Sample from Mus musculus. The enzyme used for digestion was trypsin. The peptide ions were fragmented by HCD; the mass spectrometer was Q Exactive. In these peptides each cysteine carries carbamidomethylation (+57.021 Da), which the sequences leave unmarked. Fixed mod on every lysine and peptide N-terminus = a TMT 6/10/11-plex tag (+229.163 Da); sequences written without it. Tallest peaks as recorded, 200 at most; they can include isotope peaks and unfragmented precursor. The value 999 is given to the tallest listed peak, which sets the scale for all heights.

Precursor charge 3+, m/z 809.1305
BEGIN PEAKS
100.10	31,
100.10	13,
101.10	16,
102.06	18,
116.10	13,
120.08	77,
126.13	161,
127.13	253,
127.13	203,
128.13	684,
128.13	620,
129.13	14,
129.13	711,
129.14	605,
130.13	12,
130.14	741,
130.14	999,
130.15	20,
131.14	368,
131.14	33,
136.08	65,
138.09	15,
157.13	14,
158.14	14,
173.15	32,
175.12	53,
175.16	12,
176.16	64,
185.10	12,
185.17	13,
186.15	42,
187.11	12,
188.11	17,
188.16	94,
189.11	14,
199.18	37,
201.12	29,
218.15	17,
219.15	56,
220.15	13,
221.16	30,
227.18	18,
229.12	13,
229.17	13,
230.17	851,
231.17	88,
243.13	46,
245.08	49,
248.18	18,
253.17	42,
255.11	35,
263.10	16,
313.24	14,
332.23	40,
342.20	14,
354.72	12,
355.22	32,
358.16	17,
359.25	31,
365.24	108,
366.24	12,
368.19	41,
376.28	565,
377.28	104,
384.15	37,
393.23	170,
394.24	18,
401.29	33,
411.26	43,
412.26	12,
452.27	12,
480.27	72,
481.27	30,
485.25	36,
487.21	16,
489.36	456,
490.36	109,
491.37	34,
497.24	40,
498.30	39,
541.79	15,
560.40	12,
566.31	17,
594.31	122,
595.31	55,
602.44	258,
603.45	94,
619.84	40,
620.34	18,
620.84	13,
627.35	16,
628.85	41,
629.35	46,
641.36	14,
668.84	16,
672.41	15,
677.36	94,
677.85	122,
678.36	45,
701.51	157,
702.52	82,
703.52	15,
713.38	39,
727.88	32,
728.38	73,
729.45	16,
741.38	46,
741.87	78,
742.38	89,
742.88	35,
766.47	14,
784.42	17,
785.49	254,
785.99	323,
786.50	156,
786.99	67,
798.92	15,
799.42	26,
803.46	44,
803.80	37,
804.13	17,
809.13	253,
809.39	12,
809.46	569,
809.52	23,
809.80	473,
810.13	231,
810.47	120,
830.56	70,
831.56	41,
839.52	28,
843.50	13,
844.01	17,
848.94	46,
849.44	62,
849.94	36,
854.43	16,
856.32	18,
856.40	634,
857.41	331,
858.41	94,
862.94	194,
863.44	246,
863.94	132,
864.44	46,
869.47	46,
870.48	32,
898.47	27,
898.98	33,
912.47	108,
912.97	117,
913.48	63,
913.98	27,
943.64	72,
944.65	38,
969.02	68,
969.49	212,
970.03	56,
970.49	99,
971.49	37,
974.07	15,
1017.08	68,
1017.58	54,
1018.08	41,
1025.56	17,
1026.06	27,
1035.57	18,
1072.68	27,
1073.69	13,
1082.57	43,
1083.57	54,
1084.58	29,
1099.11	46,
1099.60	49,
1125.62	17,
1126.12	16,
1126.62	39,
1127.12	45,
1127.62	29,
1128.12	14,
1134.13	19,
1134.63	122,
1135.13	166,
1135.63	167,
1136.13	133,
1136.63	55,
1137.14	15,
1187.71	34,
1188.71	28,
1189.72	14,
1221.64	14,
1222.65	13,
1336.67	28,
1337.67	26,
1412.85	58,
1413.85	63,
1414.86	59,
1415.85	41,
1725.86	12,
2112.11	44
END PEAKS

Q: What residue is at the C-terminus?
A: K, that is, lysine.

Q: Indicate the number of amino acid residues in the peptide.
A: 16 residues.

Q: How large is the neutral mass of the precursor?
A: It comes to 2424.370 Da, via (m/z − 1.00728) × 3.

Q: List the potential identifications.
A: {"YSNFDILRDELEVILK": "99%"}

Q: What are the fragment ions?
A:
ion	m/z
Imm-E	102.06
Imm-F	120.08
tag reporter	126.13
tag reporter	127.13
tag reporter	127.13
tag reporter	128.13
tag reporter	128.13
tag reporter	129.13
tag reporter	129.13
tag reporter	129.14
tag reporter	130.13
tag reporter	130.14
tag reporter	130.14
tag reporter	130.15
tag reporter	131.14
tag reporter	131.14
Imm-Y	136.08
int. IL-CO	199.18
int. DI-CO	201.12
int. IL	227.18
int. DI	229.12
cleaved tag	230.17
cleaved tag+i	231.17
int. EL	243.13
int. DE	245.08
int. FD	263.10
int. DIL	342.20
int. DEL	358.16
y1-NH3	359.25
a1	365.24
a1+i	366.24
y1	376.28
y1+i	377.28
b1	393.23
b1+i	394.24
a2	452.27
b2	480.27
int. DELE	487.21
y2	489.36
y2+i	490.36
y2+2i	491.37
int. DILR	498.30
a3	566.31
b3	594.31
b3+i	595.31
y3	602.44
y3+i	603.45
b8^2	619.84
b8^2+i	620.34
b8^2+2i	620.84
b9-NH3^2	668.84
y9^2	672.41
b9^2	677.36
b9^2+i	677.85
b9^2+2i	678.36
y4	701.51
y4+i	702.52
y4+2i	703.52
a4	713.38
b4	741.38
b10^2	741.87
b10^2+i	742.38
b10^2+2i	742.88
y11^2	785.49
y11^2+i	785.99
y11^2+2i	786.50
y11^2+3i	786.99
p-NH3^3	803.46
p-NH3^3+i	803.80
p-NH3^3+2i	804.13
p^3	809.13
p^3+i	809.46
p^3+2i	809.80
p^3+3i	810.13
y5	830.56
y5+i	831.56
b12-NH3^2	854.43
b5	856.40
b5+i	857.41
b5+2i	858.41
b12^2	862.94
b12^2+i	863.44
b12^2+2i	863.94
b12^2+3i	864.44
b13^2	912.47
b13^2+i	912.97
b13^2+2i	913.48
b13^2+3i	913.98
y6	943.64
y6+i	944.65
b14^2	969.02
b6	969.49
b6+i	970.49
b6+2i	971.49
y15^2	1017.08
y15^2+i	1017.58
y15^2+2i	1018.08
b15^2	1025.56
b15^2+i	1026.06
y7	1072.68
y7+i	1073.69
b7	1082.57
b7+i	1083.57
b7+2i	1084.58
y8	1187.71
y8+i	1188.71
y8+2i	1189.72
b8-NH3	1221.64
b8-NH3+i	1222.65
b9-NH3	1336.67
b9-NH3+i	1337.67

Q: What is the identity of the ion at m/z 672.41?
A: What appears at m/z 672.41 is y9^2, namely the last 9 residues (RDELEVILK), charge 2+.

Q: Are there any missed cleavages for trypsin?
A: Count: 1. Location: after R8.